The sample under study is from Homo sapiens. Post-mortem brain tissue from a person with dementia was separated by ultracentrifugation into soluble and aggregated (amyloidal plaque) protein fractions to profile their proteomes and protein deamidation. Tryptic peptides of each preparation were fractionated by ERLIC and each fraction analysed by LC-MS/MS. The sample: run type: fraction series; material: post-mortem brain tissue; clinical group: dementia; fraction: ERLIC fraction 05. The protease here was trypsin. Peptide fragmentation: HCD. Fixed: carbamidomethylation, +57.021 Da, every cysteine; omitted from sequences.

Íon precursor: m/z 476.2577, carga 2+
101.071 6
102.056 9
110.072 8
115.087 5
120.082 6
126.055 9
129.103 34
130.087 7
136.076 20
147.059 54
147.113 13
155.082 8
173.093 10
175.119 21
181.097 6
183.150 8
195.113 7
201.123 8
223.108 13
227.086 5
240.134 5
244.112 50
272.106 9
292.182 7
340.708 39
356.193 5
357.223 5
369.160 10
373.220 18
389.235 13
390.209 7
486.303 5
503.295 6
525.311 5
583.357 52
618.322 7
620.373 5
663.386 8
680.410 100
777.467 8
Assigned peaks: a1 = 147.059; y1 = 175.119; internal PP = 195.113; a2 = 244.112; b2 = 272.106; y5^2 = 292.182; y6^2 = 340.708; y3-NH3 = 356.193; b3 = 369.160; y3 = 373.220; y7^2 = 389.235; y4 = 486.303; y5 = 583.357; y6-NH3 = 663.386; y6 = 680.410; y7 = 777.467
Candidates:
1. (carb)-MPPPLPTR: confident, 99%
Modifications: carbamylation on the N-terminus
Molecular formula: C42H70N12O11S
Mass error: +0.1 ppm
Intensity explained: 66%
Species: Homo sapiens
Precursor neutral mass: 950.501 Da
Residues whose order the peaks leave open: P6-T7